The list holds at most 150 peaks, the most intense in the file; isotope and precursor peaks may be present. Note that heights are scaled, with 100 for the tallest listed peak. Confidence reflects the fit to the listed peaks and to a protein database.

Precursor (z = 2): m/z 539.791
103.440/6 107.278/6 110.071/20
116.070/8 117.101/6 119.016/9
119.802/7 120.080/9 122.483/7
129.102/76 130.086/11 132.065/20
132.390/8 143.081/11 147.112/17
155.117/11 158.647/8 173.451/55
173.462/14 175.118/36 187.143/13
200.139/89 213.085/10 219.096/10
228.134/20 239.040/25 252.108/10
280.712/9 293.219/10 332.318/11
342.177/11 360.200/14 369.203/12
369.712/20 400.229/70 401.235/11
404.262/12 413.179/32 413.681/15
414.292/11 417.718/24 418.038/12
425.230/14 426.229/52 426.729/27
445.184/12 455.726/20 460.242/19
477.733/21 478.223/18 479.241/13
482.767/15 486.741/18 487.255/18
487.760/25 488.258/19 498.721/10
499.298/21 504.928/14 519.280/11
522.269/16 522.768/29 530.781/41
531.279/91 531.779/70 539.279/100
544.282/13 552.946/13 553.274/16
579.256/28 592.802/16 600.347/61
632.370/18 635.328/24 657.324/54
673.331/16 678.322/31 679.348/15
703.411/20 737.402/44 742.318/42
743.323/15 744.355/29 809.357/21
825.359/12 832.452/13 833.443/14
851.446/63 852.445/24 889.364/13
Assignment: NINHTVPQR
Probability correct: 0.99
Modifications: none; Intensity explained: 41%; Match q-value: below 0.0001; Residues whose order the peaks leave open: P7-Q8
Peak assignments:
* 175.118 = y1 +R
* 400.229 = y3 +PQ
* 499.298 = y4 +V
* 600.347 = y5 +T
* 737.402 = y6 +H
* 369.203 = y6^2+
* 851.446 = y7 +N
* 426.229 = y7^2+
* 482.767 = y8^2+ +I
* 228.134 = b2 +NI
* 342.177 = b3 +N
* 479.241 = b4 +H
* 679.348 = b6 +TV
* 360.200 = y6-18^2+
* 833.443 = y7-18
* 417.718 = y7-17^2+
* 200.139 = a2
* 530.781 = p-18^2+
* 531.279 = p-17^2+
* 110.071 = imm(H)
* 401.235 = y3 isotope
* 426.729 = y7^2+ isotope
* 531.779 = p-17^2+ isotope
* 852.445 = y7 isotope

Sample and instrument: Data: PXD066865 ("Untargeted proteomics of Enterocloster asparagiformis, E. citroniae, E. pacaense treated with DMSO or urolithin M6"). The proteins underwent trypsin digestion. These spectra were measured on Orbitrap Fusion.